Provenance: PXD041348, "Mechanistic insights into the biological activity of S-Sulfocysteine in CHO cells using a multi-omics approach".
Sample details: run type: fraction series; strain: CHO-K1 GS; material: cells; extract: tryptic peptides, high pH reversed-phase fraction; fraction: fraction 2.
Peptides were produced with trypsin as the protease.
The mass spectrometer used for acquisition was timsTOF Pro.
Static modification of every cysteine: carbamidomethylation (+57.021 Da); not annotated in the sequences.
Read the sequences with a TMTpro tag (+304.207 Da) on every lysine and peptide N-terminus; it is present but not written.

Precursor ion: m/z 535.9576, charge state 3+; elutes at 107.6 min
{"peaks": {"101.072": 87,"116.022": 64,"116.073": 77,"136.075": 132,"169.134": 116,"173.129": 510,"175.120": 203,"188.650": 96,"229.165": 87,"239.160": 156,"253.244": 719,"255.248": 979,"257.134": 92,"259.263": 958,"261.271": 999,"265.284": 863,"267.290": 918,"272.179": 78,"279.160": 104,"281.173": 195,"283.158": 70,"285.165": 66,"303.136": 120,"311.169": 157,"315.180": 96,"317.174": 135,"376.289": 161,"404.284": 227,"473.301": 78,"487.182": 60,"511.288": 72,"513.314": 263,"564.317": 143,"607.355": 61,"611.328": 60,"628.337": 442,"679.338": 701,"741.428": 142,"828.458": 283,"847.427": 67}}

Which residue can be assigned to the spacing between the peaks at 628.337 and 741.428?
That is a gap of 113.091, so it matches leucine or isoleucine (L/I) (residue mass 113.084).

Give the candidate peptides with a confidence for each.
VCDVSLDQLPR (firm)

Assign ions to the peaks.
175.120,y(1)
513.314,y(4)
628.337,y(5)
741.428,y(6)
828.458,y(7)
404.284,b(1)
564.317,b(2)
679.338,b(3)
847.427,b(5)-H2O
376.289,a(1)
101.072,immonium Q

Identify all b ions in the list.
b1, b2 and b3.

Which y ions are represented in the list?
y1, y4, y5, y6 and y7.

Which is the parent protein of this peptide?
Phosphoglycerate mutase (Bpgm, G3IE24), residues 144 to 154.